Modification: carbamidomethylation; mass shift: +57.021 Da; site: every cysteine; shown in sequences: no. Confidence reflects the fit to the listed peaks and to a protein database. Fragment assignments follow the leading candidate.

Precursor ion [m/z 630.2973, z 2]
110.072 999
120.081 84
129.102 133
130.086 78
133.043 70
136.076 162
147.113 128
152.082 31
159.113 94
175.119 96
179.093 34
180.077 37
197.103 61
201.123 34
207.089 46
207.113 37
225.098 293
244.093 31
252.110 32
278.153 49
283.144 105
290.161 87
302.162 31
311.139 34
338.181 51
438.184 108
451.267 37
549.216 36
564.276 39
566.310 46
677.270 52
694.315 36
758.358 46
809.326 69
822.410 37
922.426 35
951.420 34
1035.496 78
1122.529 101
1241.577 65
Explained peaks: y1 +K (147.113); y2 +M (278.153); y3 +C (438.184); y6 +DQQ (809.326); y8 +LL (1035.496); y9 +S (1122.529); b2 +HS (225.098); b3 +L (338.181); b4 +L (451.267); b7 +DQQ (822.410); y1-H2O (129.102); y1-NH3 (130.086); y4-NH3 (549.216); y5-NH3 (677.270); b2-H2O (207.089); a2 (197.103); internal SL (201.123); internal DQ (244.093); imm. H (110.072); imm. C(cam) (133.043)
Peptide call: HSLLDQQCMK
Confidence in the match: near certain
Could also be: none found
Error: +0.2 ppm
Intensity explained: 68%
Residues the ladder does not order: D5-Q7

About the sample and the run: Organisms in this study: Spodoptera frugiperda and Trichoplusia ni. Sample details: strain: Sf21; material: cells; extract: tryptic peptides, high pH reversed-phase prefractionated; method: MaxQuant Andromeda peak list, HCD FTMS. Protein cleavage by trypsin. Multiply charged fragments may be listed at their singly charged m/z, since the data were charge-deconvoluted.